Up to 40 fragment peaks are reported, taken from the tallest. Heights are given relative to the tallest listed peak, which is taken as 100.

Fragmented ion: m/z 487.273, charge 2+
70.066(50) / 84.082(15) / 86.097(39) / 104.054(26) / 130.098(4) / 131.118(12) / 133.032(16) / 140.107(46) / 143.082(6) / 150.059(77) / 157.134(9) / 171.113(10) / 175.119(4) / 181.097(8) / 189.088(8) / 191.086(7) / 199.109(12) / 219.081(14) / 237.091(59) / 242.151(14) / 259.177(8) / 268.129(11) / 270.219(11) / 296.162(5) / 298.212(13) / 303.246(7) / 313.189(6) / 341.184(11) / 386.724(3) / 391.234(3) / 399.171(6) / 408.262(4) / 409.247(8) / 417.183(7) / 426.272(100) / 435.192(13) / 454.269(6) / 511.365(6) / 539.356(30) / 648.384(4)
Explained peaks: {"150.059": "y1", "237.091": "y2", "435.192": "y4", "242.151": "b2", "426.272": "b3", "539.356": "b4", "219.081": "y2-18", "417.183": "y4-18", "408.262": "b3-18", "409.247": "b3-17", "511.365": "a4", "171.113": "internal PT-28", "181.097": "internal PT-18", "189.088": "internal TS", "199.109": "internal PT", "270.219": "internal K(prop)L-28", "298.212": "internal K(prop)L", "313.189": "internal QK(prop)", "70.066": "P immonium", "86.097": "L/I immonium", "104.054": "M immonium"}
Leading candidate: LQK(prop)LPTSM
Est. probability: 0.90
Theoretical neutral mass: 972.5314 Da; Backbone bonds with an ion: 5 of 7; Source protein: COX assembly mitochondrial protein homolog (CMC1, Q7Z7K0); Taxon: Homo sapiens; Order taken from the database: L1-Q2, P5-T6

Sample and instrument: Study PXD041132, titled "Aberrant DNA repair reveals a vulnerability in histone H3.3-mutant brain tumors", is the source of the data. Taxon: Homo sapiens. The study asks how pediatric glioma histone H3.3 mutations (K27M, G34R, G34V) affect histone modifications alongside aberrant DNA repair. U2OS cells expressing SNAP-tagged wild-type or mutant H3.3 were extracted, and histone bands were profiled for post-translational modifications by label-free LC-MS/MS, with solvent blanks included. Sample conditions: strain: U2OS; material: cells (histone gel bands from total extract). Proteins were proteolysed with trypsin. Recorded with HCD fragmentation (instrument: Q Exactive HF).